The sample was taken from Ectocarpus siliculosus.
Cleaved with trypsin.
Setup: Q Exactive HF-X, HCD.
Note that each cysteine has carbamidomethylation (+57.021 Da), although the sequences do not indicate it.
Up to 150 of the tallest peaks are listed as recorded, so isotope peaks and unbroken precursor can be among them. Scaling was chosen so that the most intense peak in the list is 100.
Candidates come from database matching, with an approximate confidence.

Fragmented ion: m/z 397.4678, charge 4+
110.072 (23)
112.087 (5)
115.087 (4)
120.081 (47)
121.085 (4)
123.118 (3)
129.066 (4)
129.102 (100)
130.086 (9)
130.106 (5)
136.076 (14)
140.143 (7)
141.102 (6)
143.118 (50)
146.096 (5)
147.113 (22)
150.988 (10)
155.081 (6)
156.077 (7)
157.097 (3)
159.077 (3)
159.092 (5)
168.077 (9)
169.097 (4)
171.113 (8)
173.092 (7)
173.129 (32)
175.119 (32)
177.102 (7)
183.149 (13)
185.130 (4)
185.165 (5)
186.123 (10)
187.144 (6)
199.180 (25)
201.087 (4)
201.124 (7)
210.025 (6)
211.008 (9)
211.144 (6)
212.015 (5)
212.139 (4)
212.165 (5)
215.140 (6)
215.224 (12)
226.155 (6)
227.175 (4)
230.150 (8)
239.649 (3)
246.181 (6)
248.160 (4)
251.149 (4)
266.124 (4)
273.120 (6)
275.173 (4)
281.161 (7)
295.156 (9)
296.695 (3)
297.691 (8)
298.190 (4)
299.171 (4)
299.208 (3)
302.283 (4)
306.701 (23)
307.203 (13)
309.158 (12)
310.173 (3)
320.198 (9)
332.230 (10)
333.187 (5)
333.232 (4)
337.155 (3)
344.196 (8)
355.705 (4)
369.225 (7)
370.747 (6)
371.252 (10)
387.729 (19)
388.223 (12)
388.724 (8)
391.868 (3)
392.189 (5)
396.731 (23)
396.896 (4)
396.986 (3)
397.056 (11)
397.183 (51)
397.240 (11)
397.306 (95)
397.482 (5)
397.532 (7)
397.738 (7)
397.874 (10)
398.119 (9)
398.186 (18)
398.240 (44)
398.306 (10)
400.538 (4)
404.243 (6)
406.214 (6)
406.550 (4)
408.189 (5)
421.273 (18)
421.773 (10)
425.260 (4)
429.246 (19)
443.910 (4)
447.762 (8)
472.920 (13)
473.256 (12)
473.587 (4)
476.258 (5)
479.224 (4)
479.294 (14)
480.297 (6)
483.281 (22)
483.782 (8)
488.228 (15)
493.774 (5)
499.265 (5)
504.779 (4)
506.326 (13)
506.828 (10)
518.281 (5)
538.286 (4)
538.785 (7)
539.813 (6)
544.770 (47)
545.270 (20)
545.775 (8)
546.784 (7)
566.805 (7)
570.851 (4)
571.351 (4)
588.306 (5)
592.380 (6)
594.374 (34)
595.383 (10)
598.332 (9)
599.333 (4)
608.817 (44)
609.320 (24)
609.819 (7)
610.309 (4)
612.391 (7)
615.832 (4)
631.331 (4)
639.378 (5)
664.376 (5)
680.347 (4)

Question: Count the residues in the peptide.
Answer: Number of residues: 13.

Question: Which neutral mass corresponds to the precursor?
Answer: Subtract 1.00728 from the m/z and multiply the result by 4: 1585.842 Da.

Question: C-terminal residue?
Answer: That is arginine (R).

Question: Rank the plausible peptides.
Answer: GISLKLQEEERER - 99%

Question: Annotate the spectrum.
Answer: y1 175.119; y4++ 295.156; y7++ 488.228; y8++ 544.770; y9++ 608.817; y9+++ 406.214; y10+++ 443.910; y11+++ 472.920; b2 171.113; y7-H2O++ 479.224; a2 143.118; a3 230.150; immonium R-NH3 112.087; y9+++ isotope 406.550; y11+++ isotope 473.256; y11+++ 2nd isotope 473.587; y8++ isotope 545.270; y8++ 2nd isotope 545.775; y9++ isotope 609.320; y9++ 2nd isotope 609.819

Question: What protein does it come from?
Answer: 40S ribosomal protein S17 (Esi_0035_0049, D7FYT5), residues 67 to 79.

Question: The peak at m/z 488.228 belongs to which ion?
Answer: The identity of the m/z 488.228 peak is y7++: the last 7 residues (QEEERER), charge 2+.

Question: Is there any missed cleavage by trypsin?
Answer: The chain stayed uncut after K5 and R11, which makes 2.